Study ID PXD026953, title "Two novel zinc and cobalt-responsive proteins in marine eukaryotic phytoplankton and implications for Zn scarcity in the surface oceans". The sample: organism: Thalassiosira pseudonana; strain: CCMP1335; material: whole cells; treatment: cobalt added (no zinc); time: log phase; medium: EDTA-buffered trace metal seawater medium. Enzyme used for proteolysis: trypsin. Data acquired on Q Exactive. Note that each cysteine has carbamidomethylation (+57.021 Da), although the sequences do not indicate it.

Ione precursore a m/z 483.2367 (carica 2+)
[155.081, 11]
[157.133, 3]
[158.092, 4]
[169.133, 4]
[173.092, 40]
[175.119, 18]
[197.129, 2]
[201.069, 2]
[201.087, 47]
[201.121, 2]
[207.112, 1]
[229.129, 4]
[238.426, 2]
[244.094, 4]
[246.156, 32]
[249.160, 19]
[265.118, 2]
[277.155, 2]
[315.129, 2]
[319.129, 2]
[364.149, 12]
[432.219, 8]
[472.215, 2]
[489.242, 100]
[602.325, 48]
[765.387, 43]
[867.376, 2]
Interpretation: AEYLGGEAR
Certainty: 99%
Precursor mass error: -2.7 ppm | Protein: Peptidase M16 N-terminal domain-containing protein (THAPSDRAFT_23111, B8C5T0) | Order not shown by the fragments: A1-E2, G6-E7
Assigned peaks: 158.092 y1-NH3+; 173.092 a2+; 175.119 y1+; 201.087 b2+; 229.129 y2-NH3+; 244.094 int GGE; 246.156 y2+; 249.160 int YL-CO; 277.155 int YL; 315.129 int GGEA; 364.149 b3+; 432.219 y4+; 472.215 y5-NH3+; 489.242 y5+; 602.325 y6+; 765.387 y7+